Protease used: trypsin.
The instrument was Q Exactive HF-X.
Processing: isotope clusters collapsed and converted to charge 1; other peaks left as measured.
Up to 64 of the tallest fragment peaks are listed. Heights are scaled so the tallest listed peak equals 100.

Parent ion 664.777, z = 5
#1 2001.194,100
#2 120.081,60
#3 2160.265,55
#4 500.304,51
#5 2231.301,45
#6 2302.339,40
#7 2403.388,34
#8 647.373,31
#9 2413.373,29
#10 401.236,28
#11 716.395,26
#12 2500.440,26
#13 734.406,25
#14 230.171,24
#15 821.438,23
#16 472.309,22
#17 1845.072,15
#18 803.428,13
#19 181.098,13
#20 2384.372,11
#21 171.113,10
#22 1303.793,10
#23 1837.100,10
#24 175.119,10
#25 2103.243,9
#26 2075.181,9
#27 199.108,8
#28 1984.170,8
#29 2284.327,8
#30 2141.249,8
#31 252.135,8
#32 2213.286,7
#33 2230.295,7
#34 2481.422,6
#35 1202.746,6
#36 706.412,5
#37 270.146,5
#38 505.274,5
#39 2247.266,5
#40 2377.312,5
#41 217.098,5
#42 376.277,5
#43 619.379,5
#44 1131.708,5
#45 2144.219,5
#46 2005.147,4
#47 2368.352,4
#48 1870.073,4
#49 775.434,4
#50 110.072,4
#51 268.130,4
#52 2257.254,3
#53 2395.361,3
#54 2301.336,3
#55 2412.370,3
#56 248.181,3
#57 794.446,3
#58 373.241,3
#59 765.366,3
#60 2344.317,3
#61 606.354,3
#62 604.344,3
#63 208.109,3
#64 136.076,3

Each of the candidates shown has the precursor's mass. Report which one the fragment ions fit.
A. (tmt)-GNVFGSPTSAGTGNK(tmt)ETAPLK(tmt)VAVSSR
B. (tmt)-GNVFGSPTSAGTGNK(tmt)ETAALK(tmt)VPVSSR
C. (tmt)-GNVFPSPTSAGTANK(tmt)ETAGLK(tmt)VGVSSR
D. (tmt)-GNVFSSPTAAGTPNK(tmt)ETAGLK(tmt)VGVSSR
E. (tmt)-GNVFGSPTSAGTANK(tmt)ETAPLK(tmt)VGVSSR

D, that is, (tmt)-GNVFSSPTAAGTPNK(tmt)ETAGLK(tmt)VGVSSR. The b and y ion matches total 4 for A, 4 for B, 9 for C, 14 for D and 6 for E.

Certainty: 99%
Peak assignments:
175.119,y(1) +R
505.274,y(5)
604.344,y(6) +V
1131.708,y(9) +GLK(tmt)
1202.746,y(10) +A
1303.793,y(11) +T
2001.194,y(15)
2230.295,y(18) +AGT
2301.336,y(19) +A
401.236,b(2) +(tmt)-GN
500.304,b(3) +V
647.373,b(4) +F
734.406,b(5) +S
821.438,b(6) +S
1984.170,y(15)-NH3
2141.249,y(17)-H2O
2213.286,y(18)-NH3
2284.327,y(19)-NH3
2384.372,y(20)-H2O
2481.422,y(21)-H2O
716.395,b(5)-H2O
803.428,b(6)-H2O
373.241,a(2)
472.309,a(3)
619.379,a(4)
706.412,a(5)
171.113,internal GL
181.098,internal PT-H2O
199.108,internal PT
252.135,internal PTA-H2O
270.146,internal PTA
120.081,immonium F
230.171,whole tag